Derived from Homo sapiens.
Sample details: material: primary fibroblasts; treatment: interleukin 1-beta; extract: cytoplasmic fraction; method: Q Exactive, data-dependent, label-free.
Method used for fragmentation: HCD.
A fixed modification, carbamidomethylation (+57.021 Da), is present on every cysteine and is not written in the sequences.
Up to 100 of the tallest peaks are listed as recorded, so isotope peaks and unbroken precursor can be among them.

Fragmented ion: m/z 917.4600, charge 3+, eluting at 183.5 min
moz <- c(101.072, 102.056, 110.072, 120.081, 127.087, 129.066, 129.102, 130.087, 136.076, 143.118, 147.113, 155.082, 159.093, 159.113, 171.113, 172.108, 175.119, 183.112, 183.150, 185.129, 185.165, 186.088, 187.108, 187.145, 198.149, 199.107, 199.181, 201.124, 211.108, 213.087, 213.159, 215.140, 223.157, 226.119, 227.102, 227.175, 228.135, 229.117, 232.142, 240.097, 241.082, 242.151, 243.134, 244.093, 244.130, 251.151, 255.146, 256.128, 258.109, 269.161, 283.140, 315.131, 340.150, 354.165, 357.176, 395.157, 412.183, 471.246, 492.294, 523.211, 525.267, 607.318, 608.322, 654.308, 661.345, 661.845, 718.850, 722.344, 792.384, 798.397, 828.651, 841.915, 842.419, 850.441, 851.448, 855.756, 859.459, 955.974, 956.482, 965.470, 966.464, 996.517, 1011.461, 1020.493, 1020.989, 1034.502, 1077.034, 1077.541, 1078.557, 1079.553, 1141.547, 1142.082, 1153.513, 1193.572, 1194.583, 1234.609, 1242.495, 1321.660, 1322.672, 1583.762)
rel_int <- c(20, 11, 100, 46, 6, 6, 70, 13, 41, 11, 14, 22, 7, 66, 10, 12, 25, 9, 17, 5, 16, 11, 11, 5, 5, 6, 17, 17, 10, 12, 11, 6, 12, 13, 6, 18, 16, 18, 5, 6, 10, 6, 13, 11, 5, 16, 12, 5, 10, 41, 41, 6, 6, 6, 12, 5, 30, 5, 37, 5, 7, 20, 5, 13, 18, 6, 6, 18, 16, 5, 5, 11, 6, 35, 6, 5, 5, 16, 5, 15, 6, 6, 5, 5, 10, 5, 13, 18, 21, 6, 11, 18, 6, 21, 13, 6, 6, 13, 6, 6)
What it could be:
- SVPGQELEVEVFDKDLDKDDFLGR: 0.99
Molecular formula: C121H188N30O43
Theoretical neutral mass: 2749.3447 Da
Error: +4.9 ppm
Share of listed intensity explained: 45%
Bonds covered: 18 of 23
Source protein: Extended synaptotagmin-1 (ESYT1, Q9BSJ8)
Location: 710-733
Species: Homo sapiens
Residues whose order the peaks leave open: S1-V2, P3-Q5, V9-E10, F21-L22
Fragment ions: y1 at 175.119 | y2 at 232.142 | y4 at 492.294 | y5 at 607.318 | y6 at 722.344 | y7 at 850.441 | y8 at 965.470 | y9 at 1078.557 | y10 at 1193.572 | y11 at 1321.660 | y11^2 at 661.345 | y12^2 at 718.850 | y13 at 1583.762 | y13^2 at 792.384 | y14^2 at 841.915 | y16^2 at 955.974 | y17^2 at 1020.493 | y18^2 at 1077.034 | y19^2 at 1141.547 | b2 at 187.108 | a2 at 159.113 | int(PGQ) at 283.140 | int(GQE) at 315.131 | int(PGQE) at 412.183 | int(ELEV) at 471.246 | int(PGQEL) at 525.267 | int(PGQELE) at 654.308 | Q immonium at 101.072 | E immonium at 102.056 | F immonium at 120.081 | y5+i at 608.322 | y11^2+i at 661.845 | y14^2+i at 842.419 | y7+i at 851.448 | y16^2+i at 956.482 | y17^2+i at 1020.989 | y18^2+i at 1077.541 | y9+i at 1079.553 | y10+i at 1194.583 | y11+i at 1322.672